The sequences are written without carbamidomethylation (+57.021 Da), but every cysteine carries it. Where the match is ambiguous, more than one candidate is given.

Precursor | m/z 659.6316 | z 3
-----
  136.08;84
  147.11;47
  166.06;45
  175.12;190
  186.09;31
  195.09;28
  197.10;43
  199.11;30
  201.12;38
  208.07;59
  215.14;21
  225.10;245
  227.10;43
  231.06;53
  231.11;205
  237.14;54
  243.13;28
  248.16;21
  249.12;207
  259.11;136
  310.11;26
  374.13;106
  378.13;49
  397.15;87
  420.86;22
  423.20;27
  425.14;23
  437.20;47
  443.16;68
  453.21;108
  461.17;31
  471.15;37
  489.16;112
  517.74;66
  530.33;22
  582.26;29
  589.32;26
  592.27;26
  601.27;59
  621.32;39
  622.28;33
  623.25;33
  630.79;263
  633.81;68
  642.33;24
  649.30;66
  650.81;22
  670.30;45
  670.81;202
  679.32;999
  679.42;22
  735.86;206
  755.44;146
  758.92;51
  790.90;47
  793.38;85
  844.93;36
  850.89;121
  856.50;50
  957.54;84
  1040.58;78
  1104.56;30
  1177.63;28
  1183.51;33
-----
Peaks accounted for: {"y1": 175.12, "y8 2+": 517.74, "y9 2+": 582.26, "y10 2+": 630.79, "y11 2+": 679.32, "y12 2+": 735.86, "y13 2+": 793.38, "y14 2+": 850.89, "y10-NH3 2+": 622.28, "y11-NH3 2+": 670.81, "b2-H2O": 259.11, "b3-H2O": 374.13, "b4-H2O": 489.16, "a2": 249.12, "internal PE-CO": 199.11, "internal PE": 227.10, "internal DD": 231.06, "internal FDD": 378.13}
Plausible peptides:
  EFDDLPPEQQSEACRR, 99%
Elemental formula: C81H125N25O31S
Calculated mass: 1975.8694 Da
Explained intensity: 54%
Cleavages seen: 8 of 15
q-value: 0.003
Protein match: Calcium-transporting ATPase (sca-1, G5EEK8)
Location: 658-673
Organism: Caenorhabditis elegans

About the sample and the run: Species in the dataset: Caenorhabditis elegans and Homo sapiens. Proteolysis was carried out with trypsin. MS/MS on Q Exactive HF, fragmentation by HCD.